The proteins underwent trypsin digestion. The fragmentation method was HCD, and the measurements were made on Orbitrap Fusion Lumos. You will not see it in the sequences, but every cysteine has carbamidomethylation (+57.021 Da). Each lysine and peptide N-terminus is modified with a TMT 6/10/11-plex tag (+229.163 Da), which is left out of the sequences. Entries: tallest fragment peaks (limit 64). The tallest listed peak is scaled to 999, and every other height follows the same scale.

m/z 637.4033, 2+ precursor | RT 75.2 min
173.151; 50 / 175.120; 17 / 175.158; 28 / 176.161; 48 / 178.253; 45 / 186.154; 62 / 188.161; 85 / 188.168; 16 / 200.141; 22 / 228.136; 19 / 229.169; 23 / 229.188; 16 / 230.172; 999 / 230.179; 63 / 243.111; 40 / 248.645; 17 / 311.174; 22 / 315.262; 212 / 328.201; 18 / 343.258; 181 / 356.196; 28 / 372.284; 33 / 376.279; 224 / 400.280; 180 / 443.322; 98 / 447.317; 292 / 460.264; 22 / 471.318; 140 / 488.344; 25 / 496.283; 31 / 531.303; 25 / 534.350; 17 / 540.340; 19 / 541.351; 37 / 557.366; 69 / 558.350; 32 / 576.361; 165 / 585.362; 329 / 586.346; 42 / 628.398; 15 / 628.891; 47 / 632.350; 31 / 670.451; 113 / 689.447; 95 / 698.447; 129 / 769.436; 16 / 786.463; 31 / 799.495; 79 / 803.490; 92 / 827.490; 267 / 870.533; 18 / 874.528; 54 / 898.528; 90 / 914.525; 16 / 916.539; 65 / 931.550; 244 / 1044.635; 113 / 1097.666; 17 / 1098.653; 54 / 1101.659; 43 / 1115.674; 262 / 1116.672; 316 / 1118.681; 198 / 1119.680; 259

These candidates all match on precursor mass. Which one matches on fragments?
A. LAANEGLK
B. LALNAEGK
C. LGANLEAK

The answer is LGANLEAK, option C.

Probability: 99%
Explained peaks:
internal NL-CO: 200.141
internal NL: 228.136
whole tag: 230.172
internal GAN: 243.111
a1: 315.262
b1: 343.258
internal GANL: 356.196
a2: 372.284
y1: 376.279
b2: 400.280
a3: 443.322
y2: 447.317
b3: 471.318
a4: 557.366
y3-H2O: 558.350
y3: 576.361
b4: 585.362
parent-H2O++: 628.398
parent-NH3++: 628.891
a5: 670.451
y4: 689.447
b5: 698.447
y5-NH3: 786.463
a6: 799.495
y5: 803.490
b6: 827.490
a7: 870.533
y6: 874.528
b7: 898.528
y7-NH3: 914.525
y7: 931.550